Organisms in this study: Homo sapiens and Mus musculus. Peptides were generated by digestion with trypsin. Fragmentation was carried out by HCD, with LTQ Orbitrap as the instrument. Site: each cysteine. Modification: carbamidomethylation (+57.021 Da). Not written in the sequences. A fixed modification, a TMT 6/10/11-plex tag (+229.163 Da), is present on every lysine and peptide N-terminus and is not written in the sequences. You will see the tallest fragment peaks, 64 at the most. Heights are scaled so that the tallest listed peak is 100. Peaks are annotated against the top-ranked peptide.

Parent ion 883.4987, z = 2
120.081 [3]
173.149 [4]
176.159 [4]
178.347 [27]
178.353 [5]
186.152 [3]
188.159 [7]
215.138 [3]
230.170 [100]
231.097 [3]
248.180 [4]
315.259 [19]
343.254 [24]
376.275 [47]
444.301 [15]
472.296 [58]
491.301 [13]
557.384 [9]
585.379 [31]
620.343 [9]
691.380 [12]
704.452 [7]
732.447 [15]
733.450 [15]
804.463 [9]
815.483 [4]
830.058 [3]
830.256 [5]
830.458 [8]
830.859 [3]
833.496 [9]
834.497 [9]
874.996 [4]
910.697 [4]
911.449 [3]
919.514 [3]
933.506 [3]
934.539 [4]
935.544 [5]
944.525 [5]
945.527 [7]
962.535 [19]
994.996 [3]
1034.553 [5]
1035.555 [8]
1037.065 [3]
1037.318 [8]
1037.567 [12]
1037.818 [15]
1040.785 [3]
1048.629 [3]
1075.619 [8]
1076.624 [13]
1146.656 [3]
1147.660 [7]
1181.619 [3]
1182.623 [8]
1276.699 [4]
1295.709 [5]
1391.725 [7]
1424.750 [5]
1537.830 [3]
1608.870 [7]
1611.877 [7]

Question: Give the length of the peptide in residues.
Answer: 11 residues in total.

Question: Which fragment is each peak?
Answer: imm. F (120.081), tag ion (230.170), internal TE (231.097), a(1) (315.259), b(1) (343.254), y(1) (376.275), a(2) (444.301), b(2) (472.296), y(2) (491.301), a(3) (557.384), b(3) (585.379), y(3) (620.343), y(4) (691.380), a(4) (704.452), b(4) (732.447), y(5) (804.463), b(5)-H2O (815.483), b(5) (833.496), b(5) isotope (834.497), y(6) (933.506), a(6) (934.539), b(6)-H2O (944.525), b(6) (962.535), y(7) (1034.553), b(7) (1075.619), b(8) (1146.656), y(8) (1181.619), y(9)-H2O (1276.699)

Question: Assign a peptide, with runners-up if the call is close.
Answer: LELFTELAEDK
P(correct): 99%

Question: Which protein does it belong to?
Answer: Heat shock protein HSP 90-alpha (HSP90AA1, P07900, Homo sapiens), residues 421 to 431 (other genes whose proteins hold it: 1).

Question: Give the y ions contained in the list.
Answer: y1, y2, y3, y4, y5, y6, y7 and y8.

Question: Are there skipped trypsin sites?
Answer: Zero.

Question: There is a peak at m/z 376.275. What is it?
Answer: Ion: y(1). m/z: 376.275. Corresponds to the last residue (K), charge 1+.